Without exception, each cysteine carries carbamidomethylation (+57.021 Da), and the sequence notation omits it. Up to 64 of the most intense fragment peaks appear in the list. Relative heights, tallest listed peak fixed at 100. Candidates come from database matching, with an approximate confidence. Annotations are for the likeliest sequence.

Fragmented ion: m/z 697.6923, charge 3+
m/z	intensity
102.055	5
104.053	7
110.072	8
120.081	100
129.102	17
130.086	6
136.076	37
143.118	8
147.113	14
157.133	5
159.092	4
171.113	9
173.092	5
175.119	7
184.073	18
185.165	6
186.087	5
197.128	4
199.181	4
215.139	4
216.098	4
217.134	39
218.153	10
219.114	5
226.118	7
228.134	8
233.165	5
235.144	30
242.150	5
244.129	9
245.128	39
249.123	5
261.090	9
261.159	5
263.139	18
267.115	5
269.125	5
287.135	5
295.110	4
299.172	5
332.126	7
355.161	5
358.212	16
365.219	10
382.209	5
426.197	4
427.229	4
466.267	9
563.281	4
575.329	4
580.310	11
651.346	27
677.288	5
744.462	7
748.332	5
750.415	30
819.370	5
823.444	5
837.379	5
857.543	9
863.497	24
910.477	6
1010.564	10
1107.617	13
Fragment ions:
- y1+ +K, 147.113
- y2+ +A, 218.153
- y3+ +F, 365.219
- y4+ +T, 466.267
- y5+ +N, 580.310
- y6+ +A, 651.346
- y7+ +V, 750.415
- y8+ +I, 863.497
- y9+ +F, 1010.564
- y10+ +P, 1107.617
- b2+ +VY, 263.139
- b8+, 837.379
- y1-H2O+, 129.102
- y1-NH3+, 130.086
- y5-NH3+, 563.281
- b2-H2O+, 245.128
- b7-H2O+, 748.332
- b8-H2O+, 819.370
- a2+, 235.144
- internal-VA-CO, 143.118
- internal-VA, 171.113
- internal-AT, 173.092
- internal-AN, 186.087
- internal-NT, 216.098
- internal-AF, 219.114
- internal-ATA-H2O, 226.118
- internal-FI-CO, 233.165
- internal-ATA, 244.129
- internal-TF, 249.123
- internal-ME, 261.090
- internal-FI, 261.159
- internal-YM-CO, 267.115
- internal-ANT-H2O, 269.125
- internal-ANT, 287.135
- internal-YM, 295.110
- internal-MEA, 332.126
- internal-PFI, 358.212
- imm(E), 102.055
- imm(M), 104.053
- imm(F), 120.081
- imm(Y), 136.076
Call: VYMEATAAFPFIVANTFAK, 99%
Mods: none
Chemical formula: C100H147N21O26S
Monoisotopic mass: 2090.0547 Da
Error: +0.2 ppm
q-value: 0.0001
Measured neutral mass: 2090.055 Da
Order not shown by the fragments: V1-Y2, M3-A8

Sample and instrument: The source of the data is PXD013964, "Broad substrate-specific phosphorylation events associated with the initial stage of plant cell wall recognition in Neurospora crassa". The specimen is from Neurospora crassa. The sample: strain: FGSC 2489; genotype: wild type; medium: Vogel's salts, pre-grown on 2% sucrose; treatment: glucomannodextrins; dose: 2 mM; time: 2 minute. The proteins were cleaved with trypsin. The mass spectrometer was Q Exactive.